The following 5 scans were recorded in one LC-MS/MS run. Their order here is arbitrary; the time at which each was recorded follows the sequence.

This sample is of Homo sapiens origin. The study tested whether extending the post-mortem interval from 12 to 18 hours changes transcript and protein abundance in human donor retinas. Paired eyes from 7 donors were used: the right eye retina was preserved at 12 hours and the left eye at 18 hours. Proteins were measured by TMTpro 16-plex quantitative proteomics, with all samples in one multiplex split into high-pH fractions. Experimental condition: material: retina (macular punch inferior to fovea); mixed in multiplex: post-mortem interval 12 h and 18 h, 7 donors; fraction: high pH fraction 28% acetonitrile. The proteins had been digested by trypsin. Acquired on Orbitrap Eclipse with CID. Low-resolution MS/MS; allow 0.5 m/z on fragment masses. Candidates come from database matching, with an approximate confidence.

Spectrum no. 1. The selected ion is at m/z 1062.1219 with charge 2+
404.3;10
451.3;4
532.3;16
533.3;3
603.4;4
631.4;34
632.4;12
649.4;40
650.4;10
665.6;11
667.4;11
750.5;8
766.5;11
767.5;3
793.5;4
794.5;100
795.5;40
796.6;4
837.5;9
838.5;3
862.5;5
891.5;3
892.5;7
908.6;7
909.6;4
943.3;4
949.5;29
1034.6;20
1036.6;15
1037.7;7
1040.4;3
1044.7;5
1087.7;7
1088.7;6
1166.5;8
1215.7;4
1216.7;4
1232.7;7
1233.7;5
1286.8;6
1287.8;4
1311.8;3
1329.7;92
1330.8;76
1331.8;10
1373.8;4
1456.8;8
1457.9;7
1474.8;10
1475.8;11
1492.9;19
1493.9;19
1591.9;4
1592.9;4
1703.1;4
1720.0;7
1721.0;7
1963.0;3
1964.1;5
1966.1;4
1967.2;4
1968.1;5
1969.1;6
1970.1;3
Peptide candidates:
- [TMTpro]-VQVYPPVGAASTPTK[TMTpro] (confidence 0.99)
Matched peaks: 451.3 y1, 649.4 y3, 750.5 y4, 837.5 y5, 908.6 y6, 1036.6 y8, 1232.7 y10, 1329.7 y11, 665.6 y11 2+, 1492.9 y12, 1591.9 y13, 1720.0 y14, 404.3 b1, 532.3 b2, 631.4 b3, 794.5 b4, 1087.7 b7, 1286.8 b10, 1373.8 b11, 1474.8 b12, 1311.8 y11-H2O, 1475.8 y12-NH3, 1703.1 y14-NH3, 1456.8 b12-H2O, 603.4 a3, 766.5 a4, 533.3 b2 M+1, 650.4 y3 M+1, 795.5 b4 M+1, 838.5 y5 M+1, 909.6 y6 M+1, 1037.7 y8 M+1, 1088.7 b7 M+1, 1233.7 y10 M+1, 1287.8 b10 M+1, 1330.8 y11 M+1, 1493.9 y12 M+1, 1592.9 y13 M+1, 1721.0 y14 M+1
tR = 58.3 min

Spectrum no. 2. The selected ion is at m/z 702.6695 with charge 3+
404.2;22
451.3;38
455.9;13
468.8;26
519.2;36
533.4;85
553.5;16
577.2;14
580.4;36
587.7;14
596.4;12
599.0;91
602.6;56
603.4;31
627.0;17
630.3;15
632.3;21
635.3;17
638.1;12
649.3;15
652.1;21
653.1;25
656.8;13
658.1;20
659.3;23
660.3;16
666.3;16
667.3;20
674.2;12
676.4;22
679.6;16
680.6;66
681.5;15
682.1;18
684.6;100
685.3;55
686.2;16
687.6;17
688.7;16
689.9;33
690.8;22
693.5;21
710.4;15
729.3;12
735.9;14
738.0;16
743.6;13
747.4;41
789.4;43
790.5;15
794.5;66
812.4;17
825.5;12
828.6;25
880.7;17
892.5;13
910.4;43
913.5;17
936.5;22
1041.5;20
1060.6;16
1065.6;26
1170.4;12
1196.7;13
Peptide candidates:
- [TMTpro]-LNWAFEMYDLDGDGR (confidence 0.99)
Matched peaks: 404.2 y4, 519.2 y5, 632.3 y6, 747.4 y7, 910.4 y8, 455.9 y8 2+, 1041.5 y9, 1170.4 y10, 659.3 y11 2+, 789.4 b4, 936.5 b5, 1065.6 b6, 599.0 b7 2+, 680.6 b8 2+, 738.0 b9 2+, 794.5 b10 2+, 880.7 b12 2+, 790.5 b4 M+1
tR = 95.1 min

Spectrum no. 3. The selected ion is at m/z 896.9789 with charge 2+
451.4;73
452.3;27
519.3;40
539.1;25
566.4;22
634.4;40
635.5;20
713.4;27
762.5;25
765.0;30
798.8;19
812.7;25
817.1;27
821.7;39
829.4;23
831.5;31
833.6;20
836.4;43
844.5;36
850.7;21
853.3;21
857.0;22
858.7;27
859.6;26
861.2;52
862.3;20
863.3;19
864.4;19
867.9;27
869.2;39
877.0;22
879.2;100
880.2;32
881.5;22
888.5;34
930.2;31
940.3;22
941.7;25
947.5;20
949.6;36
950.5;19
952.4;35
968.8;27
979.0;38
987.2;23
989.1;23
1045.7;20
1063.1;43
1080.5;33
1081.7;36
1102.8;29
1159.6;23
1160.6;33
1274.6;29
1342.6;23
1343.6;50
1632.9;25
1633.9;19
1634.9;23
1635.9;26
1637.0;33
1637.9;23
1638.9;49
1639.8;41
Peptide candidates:
- [TMTpro]-VDDAMLMFDK[TMTpro] (confidence 0.99)
Matched peaks: 451.4 y1, 566.4 y2, 713.4 y3, 844.5 y4, 1159.6 y7, 1274.6 y8, 519.3 b2, 634.4 b3, 836.4 b5, 949.6 b6, 1080.5 b7, 1342.6 b9, 888.5 p-H2O 2+, 452.3 y1 M+1, 635.5 b3 M+1, 950.5 b6 M+1
tR = 81.9 min

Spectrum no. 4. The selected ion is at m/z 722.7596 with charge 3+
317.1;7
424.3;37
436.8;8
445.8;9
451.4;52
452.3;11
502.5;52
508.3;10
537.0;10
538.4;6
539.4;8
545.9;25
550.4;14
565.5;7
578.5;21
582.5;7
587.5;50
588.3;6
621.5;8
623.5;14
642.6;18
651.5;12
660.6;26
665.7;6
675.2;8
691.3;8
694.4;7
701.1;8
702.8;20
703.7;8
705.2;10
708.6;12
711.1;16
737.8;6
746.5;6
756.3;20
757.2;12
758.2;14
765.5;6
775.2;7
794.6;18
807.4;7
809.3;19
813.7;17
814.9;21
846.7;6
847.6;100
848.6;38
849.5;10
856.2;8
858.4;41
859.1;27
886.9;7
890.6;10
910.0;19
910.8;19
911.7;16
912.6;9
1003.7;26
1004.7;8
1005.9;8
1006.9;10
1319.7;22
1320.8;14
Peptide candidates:
- [TMTpro]-LSVQSAISTQPEAVK[TMTpro] (confidence 0.99)
Matched peaks: 451.4 y1, 550.4 y2, 621.5 y3, 847.6 y5, 424.3 y5 2+, 582.5 y8 2+, 890.6 b6, 1003.7 b7, 502.5 b7 2+, 545.9 b8 2+, 1319.7 b10, 660.6 b10 2+, 809.3 b13 2+, 858.4 b14 2+, 537.0 b8-H2O 2+, 587.5 b9-H2O 2+, 651.5 b10-H2O 2+, 452.3 y1 M+1, 848.6 y5 M+1, 1004.7 b7 M+1, 1320.8 b10 M+1
tR = 62.1 min

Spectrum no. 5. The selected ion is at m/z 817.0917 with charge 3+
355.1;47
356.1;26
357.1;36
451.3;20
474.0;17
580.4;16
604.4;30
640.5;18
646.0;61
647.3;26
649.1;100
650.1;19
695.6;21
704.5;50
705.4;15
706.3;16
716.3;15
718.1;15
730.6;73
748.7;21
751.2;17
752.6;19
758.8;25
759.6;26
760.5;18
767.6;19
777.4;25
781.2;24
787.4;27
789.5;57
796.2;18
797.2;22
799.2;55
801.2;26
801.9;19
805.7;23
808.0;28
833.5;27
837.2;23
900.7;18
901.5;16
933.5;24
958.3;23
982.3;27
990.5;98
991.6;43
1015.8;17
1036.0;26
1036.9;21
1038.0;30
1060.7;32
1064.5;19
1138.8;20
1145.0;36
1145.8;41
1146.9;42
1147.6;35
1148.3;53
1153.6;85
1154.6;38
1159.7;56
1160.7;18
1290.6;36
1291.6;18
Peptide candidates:
- [TMTpro]-DALTQINVHYGGVQNLC[Carbamidomethyl]SR (confidence 0.99)
Matched peaks: 777.4 y6, 933.5 y8, 990.5 y9, 1153.6 y10, 1290.6 y11, 646.0 y11 2+, 695.6 y12 2+, 752.6 y13 2+, 1015.8 y18 2+, 604.4 b3, 833.5 b5, 1060.7 b7, 1159.7 b8, 649.1 b9 2+, 730.6 b10 2+, 787.4 b12 2+, 837.2 b13 2+, 901.5 b14 2+, 958.3 b15 2+, 991.6 y9 M+1, 1154.6 y10 M+1, 1160.7 b8 M+1, 1291.6 y11 M+1
tR = 60.1 min